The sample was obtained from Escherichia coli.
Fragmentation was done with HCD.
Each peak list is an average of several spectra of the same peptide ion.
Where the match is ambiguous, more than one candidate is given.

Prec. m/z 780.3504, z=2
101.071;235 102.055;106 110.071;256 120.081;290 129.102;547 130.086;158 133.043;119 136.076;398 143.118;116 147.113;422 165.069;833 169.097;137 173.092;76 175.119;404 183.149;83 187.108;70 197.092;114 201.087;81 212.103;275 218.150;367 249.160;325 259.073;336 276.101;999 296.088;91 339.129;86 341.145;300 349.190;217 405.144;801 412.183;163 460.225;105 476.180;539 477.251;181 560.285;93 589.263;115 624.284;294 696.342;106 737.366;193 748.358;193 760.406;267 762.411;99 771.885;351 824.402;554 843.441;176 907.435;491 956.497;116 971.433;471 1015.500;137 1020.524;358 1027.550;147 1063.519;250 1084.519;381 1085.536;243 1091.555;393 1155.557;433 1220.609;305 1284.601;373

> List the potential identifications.
M(ox)QEALM(ox)SLM(ox)QMAK
Est. probability: 0.99
Other candidates: none

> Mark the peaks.
276.101 b2+, 405.144 b3+, 824.402 y7+, 129.102 y1-H2O+, 476.180 b4+, 907.435 y8-CH4SO+, 971.433 y8+, 1155.557 y10+, 147.113 y1+, 1091.555 y10-CH4SO+, 1084.519 y9+, 1284.601 y11+, 218.150 y2+, 1020.524 y9-CH4SO+, 259.073 b2-NH3+, 1220.609 y11-CH4SO+, 341.145 b3-CH4SO+, 624.284 y5+, 212.103 b2-CH4SO+, 760.406 y7-CH4SO+, 1085.536 y9+ M+1, 101.071 imm(Q), 349.190 y3+, 737.366 y6+, 748.358 parent-CH4SO++, 477.251 y4+, 412.183 b4-CH4SO+, 130.086 y1-NH3+, 589.263 b5+, 102.055 imm(E), 460.225 y4-NH3+, 560.285 y5-CH4SO+, 201.087 EA internal, 173.092 EA-CO internal

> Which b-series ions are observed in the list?
b2, b3, b4 and b5.